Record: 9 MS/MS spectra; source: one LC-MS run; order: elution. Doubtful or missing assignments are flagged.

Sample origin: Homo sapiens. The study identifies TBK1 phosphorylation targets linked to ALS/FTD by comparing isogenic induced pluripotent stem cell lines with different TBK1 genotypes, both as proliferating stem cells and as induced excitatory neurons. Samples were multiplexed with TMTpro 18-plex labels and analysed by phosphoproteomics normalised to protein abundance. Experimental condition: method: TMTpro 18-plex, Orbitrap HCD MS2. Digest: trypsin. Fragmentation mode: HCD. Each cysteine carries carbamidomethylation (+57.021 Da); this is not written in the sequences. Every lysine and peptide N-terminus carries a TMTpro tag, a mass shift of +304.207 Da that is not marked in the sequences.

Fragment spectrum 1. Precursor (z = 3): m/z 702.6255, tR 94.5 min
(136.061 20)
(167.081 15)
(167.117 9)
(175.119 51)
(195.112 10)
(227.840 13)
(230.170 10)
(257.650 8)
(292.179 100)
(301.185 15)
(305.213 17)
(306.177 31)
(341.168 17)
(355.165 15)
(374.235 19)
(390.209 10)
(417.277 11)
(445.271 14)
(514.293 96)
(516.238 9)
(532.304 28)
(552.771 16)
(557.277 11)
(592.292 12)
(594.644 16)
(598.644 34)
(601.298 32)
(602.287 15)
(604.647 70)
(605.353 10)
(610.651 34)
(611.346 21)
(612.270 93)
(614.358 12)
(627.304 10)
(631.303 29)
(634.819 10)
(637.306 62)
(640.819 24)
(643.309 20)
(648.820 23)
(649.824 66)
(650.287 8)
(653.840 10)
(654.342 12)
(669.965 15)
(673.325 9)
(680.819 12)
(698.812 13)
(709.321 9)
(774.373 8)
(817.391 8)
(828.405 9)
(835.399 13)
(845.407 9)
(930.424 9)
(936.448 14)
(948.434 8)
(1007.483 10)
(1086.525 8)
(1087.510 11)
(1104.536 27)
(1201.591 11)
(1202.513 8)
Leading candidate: S[Phospho]AS[Phospho]PPPATSSSS[Phospho]SSRR, probability 20% / S[Phospho]AS[Phospho]PPPATSSSSS[Phospho]SRR, probability 15% / S[Phospho]AS[Phospho]PPPATSSS[Phospho]SSSRR, probability 15% / S[Phospho]AS[Phospho]PPPATSS[Phospho]SSSSRR, probability 15% / none of these, probability 35%
Interpreted peaks (first sequence): 612.270 b3-H3PO4, 649.824 y13-H3PO4++, 175.119 y1, 601.298 y12-H3PO4++, 1104.536 y11-H3PO4, 305.213 tag ion, 552.771 y11-H3PO4++, 669.965 p-H3PO4+++, 936.448 y9-H3PO4, 445.271 b2-H3PO4, 835.399 y8-H3PO4, 698.812 y13++, 1201.591 y12-H3PO4, 1007.483 y10-H3PO4, 709.321 b4-H3PO4, 650.287 y12++, 1202.513 y11

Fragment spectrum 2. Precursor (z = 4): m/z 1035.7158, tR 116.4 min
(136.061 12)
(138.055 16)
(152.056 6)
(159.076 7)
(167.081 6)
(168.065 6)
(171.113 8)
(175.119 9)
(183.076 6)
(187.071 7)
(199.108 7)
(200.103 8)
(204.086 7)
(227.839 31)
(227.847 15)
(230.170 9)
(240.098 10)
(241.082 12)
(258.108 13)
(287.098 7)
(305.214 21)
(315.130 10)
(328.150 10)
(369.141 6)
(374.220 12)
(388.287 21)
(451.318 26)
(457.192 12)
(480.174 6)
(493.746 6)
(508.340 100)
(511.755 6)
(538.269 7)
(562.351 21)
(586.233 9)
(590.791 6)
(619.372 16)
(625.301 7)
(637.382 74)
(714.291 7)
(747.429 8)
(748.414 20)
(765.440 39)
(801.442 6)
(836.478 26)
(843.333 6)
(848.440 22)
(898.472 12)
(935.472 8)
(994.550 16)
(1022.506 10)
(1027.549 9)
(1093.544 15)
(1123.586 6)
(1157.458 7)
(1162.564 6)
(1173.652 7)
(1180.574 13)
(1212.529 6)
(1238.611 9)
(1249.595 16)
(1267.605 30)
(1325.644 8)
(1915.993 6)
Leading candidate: not identified

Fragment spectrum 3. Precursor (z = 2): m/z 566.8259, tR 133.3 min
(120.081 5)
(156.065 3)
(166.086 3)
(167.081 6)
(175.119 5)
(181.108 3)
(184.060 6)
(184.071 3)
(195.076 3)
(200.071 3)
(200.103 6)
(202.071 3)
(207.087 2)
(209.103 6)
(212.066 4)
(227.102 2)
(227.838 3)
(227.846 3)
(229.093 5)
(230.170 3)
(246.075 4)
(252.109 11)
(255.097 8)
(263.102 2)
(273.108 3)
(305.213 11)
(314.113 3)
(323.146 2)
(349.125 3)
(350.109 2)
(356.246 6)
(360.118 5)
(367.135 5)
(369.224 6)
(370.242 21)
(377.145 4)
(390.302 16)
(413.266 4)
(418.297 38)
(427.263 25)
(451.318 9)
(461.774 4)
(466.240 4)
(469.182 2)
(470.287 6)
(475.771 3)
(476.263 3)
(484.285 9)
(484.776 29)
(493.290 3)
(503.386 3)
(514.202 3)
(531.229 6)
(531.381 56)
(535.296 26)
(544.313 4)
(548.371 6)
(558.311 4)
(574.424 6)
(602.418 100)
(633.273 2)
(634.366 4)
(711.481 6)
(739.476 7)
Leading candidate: ILAHNNF, probability 95%
PTMs: only the fixed ones; Chemical formula: C46[13C]7H82N12[15N]2O13; Matched intensity: 63%
Interpreted peaks: 602.418 b3, 531.381 b2, 418.297 b1, 427.263 b5++, 370.242 b4++, 390.302 a1, 252.109 HN internal, 305.213 tag ion, 484.285 b6++, 739.476 b4, 711.481 a4, 209.103 AH internal, 574.424 a3, 531.229 y4, 120.081 imm F, 229.093 NN internal, 558.311 p-NH3++, 377.145 y3-NH3, 514.202 y4-NH3, 503.386 a2, 181.108 AH-CO internal, 475.771 b6-NH3++, 166.086 y1, 263.102 y2-NH3, 323.146 AHN internal

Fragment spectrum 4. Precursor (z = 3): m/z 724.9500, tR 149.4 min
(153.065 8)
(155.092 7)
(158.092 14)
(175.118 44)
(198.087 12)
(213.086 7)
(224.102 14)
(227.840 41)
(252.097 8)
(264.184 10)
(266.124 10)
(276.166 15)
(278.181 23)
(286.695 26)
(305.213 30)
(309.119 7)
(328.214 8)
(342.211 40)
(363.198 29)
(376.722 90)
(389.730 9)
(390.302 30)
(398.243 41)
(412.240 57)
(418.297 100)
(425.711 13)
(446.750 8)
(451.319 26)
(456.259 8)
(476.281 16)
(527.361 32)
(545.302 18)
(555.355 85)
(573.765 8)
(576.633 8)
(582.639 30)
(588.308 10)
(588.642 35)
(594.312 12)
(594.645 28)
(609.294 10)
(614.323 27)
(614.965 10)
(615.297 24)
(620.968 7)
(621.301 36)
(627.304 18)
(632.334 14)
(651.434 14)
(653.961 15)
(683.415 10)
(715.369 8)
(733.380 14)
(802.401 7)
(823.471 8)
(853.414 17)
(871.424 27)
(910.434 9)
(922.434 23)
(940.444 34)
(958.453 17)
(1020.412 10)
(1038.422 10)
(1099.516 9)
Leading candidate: LHQS[Phospho]ASS[Phospho]S[Phospho]TSS[Phospho]LSTR, probability 45% / LHQS[Phospho]AS[Phospho]SS[Phospho]TSS[Phospho]LSTR, probability 30% / LHQS[Phospho]AS[Phospho]S[Phospho]STSS[Phospho]LSTR, probability 15%
Source protein: Rho guanine nucleotide exchange factor 11 (ARHGEF11, O15085)
Interpreted peaks (first sequence): 418.297 b1, 376.722 b4-H3PO4++, 555.355 b2, 412.240 b5-H3PO4++, 175.118 y1, 342.211 b3++, 527.361 a2, 390.302 a1, 305.213 tag ion, 363.198 y3, 278.181 b2++, 545.302 y5-H3PO4, 476.281 y4, 276.166 y2, 632.334 y6-H3PO4, 733.380 y7-H3PO4, 158.092 y1-NH3, 425.711 b4++, 266.124 HQ internal, 683.415 b3, 823.471 b5-H3PO4

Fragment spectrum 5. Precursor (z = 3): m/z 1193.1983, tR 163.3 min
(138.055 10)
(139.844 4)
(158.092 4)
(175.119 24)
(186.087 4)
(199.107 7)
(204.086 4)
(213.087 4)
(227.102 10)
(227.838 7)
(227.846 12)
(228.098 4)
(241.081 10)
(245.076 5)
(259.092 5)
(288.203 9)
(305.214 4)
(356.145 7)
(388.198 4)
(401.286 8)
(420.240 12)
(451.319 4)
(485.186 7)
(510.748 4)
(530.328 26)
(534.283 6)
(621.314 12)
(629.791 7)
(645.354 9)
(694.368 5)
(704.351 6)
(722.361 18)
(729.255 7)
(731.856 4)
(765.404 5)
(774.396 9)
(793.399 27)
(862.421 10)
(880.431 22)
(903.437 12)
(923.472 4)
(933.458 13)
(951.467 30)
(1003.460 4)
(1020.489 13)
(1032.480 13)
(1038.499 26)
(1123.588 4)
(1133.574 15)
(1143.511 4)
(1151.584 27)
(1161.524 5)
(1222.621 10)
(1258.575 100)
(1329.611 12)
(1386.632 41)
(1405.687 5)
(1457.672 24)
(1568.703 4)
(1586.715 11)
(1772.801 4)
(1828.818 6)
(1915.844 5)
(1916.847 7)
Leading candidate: DNSTASASLAS[Phospho]NGTSGGQEAGAPEEEEDELLR selected as M+1, probability 90% / DNSTASASLASNGT[Phospho]SGGQEAGAPEEEEDELLR selected as M+1, probability 5%
PTMs: phosphorylation on S11; Chemical formula: C134[13C]7H228N39[15N]2O65P; Matched intensity: 91%; Source protein: Remodeling and spacing factor 1 (RSF1, Q96T23)
Interpreted peaks (first sequence): 1258.575 y10, 1386.632 y12, 951.467 b7, 793.399 b5, 1151.584 b9, 530.328 y4, 1038.499 b8, 175.119 y1, 1457.672 y13, 880.431 b6, 722.361 b4, 1133.574 b9-H2O, 933.458 b7-H2O, 1020.489 b8-H2O, 1032.480 y8, 903.437 y7, 621.314 b3, 1329.611 y11, 420.240 b1, 1586.715 y14, 862.421 b6-H2O, 227.102 PE internal, 1222.621 b10, 241.081 EE-H2O internal, 774.396 y6, 645.354 y5, 288.203 y2, 401.286 y3, 356.145 PEE internal, 199.107 PE-CO internal, 729.255 PEEEED internal, 485.186 PEEE internal, 629.791 y10++, 1916.847 y18 isotope, 534.283 b2, 1828.818 y17, 704.351 b4-H2O, 259.092 EE internal, 1161.524 y9, 1405.687 b12-H3PO4, 694.368 a4, 245.076 ED internal, 1915.844 y18, 765.404 a5, 186.087 GQ internal, 305.214 tag ion, 1143.511 y9-H2O, 158.092 y1-NH3, 1123.588 a9, 923.472 a7, 1568.703 y14-H2O

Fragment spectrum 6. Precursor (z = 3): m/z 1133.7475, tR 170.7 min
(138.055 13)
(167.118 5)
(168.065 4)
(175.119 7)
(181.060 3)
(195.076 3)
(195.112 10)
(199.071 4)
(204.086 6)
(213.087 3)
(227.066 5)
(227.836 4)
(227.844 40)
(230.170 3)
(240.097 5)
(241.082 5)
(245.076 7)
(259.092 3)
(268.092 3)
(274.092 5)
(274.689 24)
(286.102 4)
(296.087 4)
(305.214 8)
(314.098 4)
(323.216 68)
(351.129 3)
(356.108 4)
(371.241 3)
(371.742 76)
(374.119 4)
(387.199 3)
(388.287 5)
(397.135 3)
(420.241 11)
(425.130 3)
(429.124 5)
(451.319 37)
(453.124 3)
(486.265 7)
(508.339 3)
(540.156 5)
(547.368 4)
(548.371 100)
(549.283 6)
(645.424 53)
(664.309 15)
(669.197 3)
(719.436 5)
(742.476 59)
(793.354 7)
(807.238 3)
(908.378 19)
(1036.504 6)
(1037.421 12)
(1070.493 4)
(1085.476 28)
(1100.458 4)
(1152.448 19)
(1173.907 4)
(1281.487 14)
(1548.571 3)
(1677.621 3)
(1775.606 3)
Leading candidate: DEDEDEDES[Phospho]S[Phospho]EEDS[Phospho]EDEEPPPK, probability 85% / none of these, probability 15%
PTMs: phosphorylation on S9, phosphorylation on S10 and phosphorylation on S14; Chemical formula: C115[13C]14H196N25[15N]4O71P3; Matched intensity: 72%; Source protein: Heterochromatin protein 1-binding protein 3 (HP1BP3, Q5SSJ5)
Interpreted peaks: 548.371 y2, 371.742 y4++, 323.216 y3++, 742.476 y4, 645.424 y3, 451.319 y1, 274.689 y2++, 908.378 b5, 1152.448 b7, 664.309 b3, 1281.487 b8, 1037.421 b6, 420.241 b1, 195.112 PP internal, 305.214 tag ion, 245.076 ED internal, 793.354 b4, 549.283 b2, 167.118 PP-CO internal, 227.066 ED-H2O internal, 241.082 EE-H2O internal, 356.108 EDE-H2O internal, 374.119 EDE internal, 259.092 EE internal, 1775.606 b12-H3PO4

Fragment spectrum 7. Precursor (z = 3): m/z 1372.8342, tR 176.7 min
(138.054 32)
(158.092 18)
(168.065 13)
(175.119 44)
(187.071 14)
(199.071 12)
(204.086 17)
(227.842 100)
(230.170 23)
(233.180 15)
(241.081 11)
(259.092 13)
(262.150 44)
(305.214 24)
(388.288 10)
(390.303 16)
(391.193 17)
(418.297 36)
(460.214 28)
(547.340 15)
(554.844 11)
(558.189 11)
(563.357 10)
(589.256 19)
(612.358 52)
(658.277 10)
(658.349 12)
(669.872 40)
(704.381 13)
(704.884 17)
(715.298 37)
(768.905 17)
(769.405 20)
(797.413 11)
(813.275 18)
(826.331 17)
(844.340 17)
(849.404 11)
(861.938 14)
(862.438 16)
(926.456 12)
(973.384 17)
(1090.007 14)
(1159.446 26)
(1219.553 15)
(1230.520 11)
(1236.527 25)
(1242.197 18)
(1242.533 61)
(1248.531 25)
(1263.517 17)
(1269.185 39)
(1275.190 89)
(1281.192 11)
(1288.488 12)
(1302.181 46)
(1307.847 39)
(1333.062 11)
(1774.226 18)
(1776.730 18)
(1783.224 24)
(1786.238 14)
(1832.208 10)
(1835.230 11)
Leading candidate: IEKEDDS[Phospho]EGEES[Phospho]EEEEEGEEEGS[Phospho]ES[Phospho]ESR, probability 98%
PTMs: phosphorylation on S7, phosphorylation on S12, phosphorylation on S23 and phosphorylation on S25; Chemical formula: C138[13C]14H240N34[15N]4O86P4; Matched intensity: 35%; Source protein: SWI/SNF-related matrix-associated actin-dependent regulator of chromatin subfamily A member 4 (SMARCA4, P51532)
Interpreted peaks: 612.358 b5++, 262.150 y2, 175.119 y1, 669.872 b6++, 418.297 b1, 460.214 y4-H3PO4, 305.214 tag ion, 769.405 b8-H3PO4++ isotope, 589.256 y5-H3PO4, 158.092 y1-NH3, 813.275 y7-H3PO4, 768.905 b8-H3PO4++, 704.884 b7-H3PO4++ isotope, 391.193 y3, 862.438 b10-H3PO4++ isotope, 390.303 a1, 547.340 b2, 861.938 b10-H3PO4++, 704.381 b7-H3PO4++, 926.456 b11-H3PO4++, 797.413 b9-H3PO4++, 554.844 b4++, 558.189 y4

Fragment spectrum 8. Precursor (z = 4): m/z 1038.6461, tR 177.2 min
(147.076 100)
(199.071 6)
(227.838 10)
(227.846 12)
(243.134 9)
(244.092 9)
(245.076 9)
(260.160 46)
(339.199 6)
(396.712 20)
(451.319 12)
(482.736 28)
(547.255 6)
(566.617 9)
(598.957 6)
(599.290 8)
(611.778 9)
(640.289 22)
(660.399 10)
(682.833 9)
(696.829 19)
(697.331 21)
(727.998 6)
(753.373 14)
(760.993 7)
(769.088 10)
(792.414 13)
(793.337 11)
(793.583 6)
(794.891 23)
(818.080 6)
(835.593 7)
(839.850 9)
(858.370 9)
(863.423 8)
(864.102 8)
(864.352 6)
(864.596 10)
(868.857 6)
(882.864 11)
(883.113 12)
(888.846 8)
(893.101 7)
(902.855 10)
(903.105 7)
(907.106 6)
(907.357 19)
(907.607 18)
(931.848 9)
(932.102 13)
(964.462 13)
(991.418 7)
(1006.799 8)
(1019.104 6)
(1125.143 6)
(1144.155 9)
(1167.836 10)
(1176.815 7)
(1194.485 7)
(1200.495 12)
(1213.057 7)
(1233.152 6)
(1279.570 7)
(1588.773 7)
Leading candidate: TRDDGDEEGLLT[Phospho]HS[Phospho]EEELEHS[Phospho]QDT[Phospho]DADDGALQ, probability 90%
PTMs: phosphorylation on T12, phosphorylation on S14, phosphorylation on S21 and phosphorylation on T24; Chemical formula: C148[13C]7H244N42[15N]2O81P4; Matched intensity: 50%; Source protein: RNA-binding protein Raly (RALY, Q9UKM9)
Interpreted peaks: 147.076 y1, 260.160 y2, 482.736 b6++, 794.891 b12-H3PO4++, 640.289 b9++, 697.331 b10++ isotope, 396.712 b4++, 696.829 b10++, 753.373 b11++, 792.414 b4, 964.462 b6, 611.778 b8++, 243.134 y2-NH3, 244.092 QD internal, 245.076 DE internal, 863.423 b13-H3PO4++, 1588.773 b12-H3PO4, 1279.570 b9, 547.255 b7++, 339.199 b3++

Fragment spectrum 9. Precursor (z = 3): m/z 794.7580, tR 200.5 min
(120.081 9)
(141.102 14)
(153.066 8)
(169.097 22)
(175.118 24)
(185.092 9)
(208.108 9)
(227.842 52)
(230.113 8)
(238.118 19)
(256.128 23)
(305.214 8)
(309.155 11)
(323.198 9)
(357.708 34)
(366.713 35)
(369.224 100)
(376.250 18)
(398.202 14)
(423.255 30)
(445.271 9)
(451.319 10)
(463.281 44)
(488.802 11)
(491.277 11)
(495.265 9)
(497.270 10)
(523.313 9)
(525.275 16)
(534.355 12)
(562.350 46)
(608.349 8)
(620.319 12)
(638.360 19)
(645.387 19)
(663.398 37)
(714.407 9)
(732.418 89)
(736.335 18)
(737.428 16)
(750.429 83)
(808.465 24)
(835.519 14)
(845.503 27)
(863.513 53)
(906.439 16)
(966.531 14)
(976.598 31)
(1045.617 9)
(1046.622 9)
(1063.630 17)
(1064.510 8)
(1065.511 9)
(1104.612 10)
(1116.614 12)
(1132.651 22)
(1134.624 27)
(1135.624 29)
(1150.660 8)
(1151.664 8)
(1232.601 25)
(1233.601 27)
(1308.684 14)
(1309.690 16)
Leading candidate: ASVTSLLSSPASAAVLSS[Phospho]PPR, probability 95%
PTMs: phosphorylation on S18; Chemical formula: C94[13C]7H174N25[15N]2O36P; Matched intensity: 78%; Source protein: Zinc finger protein 532 (ZNF532, Q9HCE3)
Interpreted peaks: 369.224 y3, 732.418 b5-H2O, 750.429 b5, 863.513 b6, 562.350 b3, 463.281 b2, 663.398 b4, 976.598 b7, 1135.624 y12-H3PO4 isotope, 1134.624 y12-H3PO4, 845.503 b6-H2O, 1233.601 y12 isotope, 1232.601 y12, 175.118 y1, 808.465 y8-H3PO4, 256.128 SPA internal, 169.097 PA internal, 1132.651 b9-H2O, 238.118 SPA-H2O internal, 645.387 b4-H2O, 638.360 y6-H3PO4, 376.250 b1, 736.335 y6, 1063.630 b8, 737.428 y7-H3PO4, 906.439 y8, 525.275 y5-H3PO4, 1309.690 y14-H3PO4 isotope, 141.102 PA-CO internal, 835.519 a6, 966.531 y10-H3PO4, 1308.684 y14-H3PO4, 398.202 PASAA internal, 534.355 a3, 497.270 PASAAV internal, 445.271 b2-H2O, 1046.622 b8-H2O isotope, 1045.617 b8-H2O, 185.092 SP internal, 1065.511 y10 isotope, 1151.664 b9 isotope, 1064.510 y10, 230.113 ASA internal, 1150.660 b9, 305.214 tag ion